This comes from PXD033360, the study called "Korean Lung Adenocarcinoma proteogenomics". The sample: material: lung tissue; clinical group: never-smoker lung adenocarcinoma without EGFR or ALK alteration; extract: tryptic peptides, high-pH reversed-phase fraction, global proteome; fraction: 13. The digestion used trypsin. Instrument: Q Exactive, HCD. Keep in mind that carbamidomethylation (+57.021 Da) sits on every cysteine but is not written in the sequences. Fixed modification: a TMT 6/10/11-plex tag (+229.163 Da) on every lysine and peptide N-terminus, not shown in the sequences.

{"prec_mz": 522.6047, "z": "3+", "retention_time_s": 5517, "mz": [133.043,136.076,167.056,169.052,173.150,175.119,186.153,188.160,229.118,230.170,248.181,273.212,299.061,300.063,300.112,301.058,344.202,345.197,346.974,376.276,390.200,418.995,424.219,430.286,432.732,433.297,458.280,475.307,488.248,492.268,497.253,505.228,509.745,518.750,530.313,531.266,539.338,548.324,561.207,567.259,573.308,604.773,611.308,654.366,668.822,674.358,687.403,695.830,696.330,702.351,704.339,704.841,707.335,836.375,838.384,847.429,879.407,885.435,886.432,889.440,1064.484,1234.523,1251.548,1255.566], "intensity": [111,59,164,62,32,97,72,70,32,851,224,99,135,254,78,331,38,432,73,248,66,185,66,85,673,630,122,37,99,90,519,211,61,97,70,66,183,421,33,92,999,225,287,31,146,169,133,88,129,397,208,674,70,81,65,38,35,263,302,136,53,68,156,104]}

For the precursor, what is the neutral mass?
The neutral mass is 1564.792 Da, from (m/z − 1.00728) × 3.

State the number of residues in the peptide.
9 amino acid residues.

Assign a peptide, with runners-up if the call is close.
DLDQ[Deamidated]CRDGK
Estimated probability: 0.99

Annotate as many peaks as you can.
133.043 = imm C(cam), 229.118 = LD internal, 230.170 = intact tag, 344.202 = y4-NH3++, 345.197 = b1+, 376.276 = y1+, 424.219 = y5-NH3++, 430.286 = a2+, 432.732 = y5++, 433.297 = y2+, 458.280 = b2+, 488.248 = y6-H2O++, 497.253 = y6++, 509.745 = b6++, 530.313 = y3-H2O+, 548.324 = y3+, 561.207 = DQ[Deamidated]CR internal, 567.259 = b7++, 573.308 = b3+, 611.308 = y8++, 674.358 = a4+, 687.403 = y4-NH3+, 702.351 = b4+, 847.429 = y5-NH3+

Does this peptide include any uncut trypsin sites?
1, after R6.

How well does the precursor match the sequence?
The expected m/z is 522.6046, making the error +0.1 ppm.

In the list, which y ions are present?
y1, y2, y3, y5, y6 and y8.

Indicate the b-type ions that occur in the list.
b1, b2, b3, b4, b6 and b7.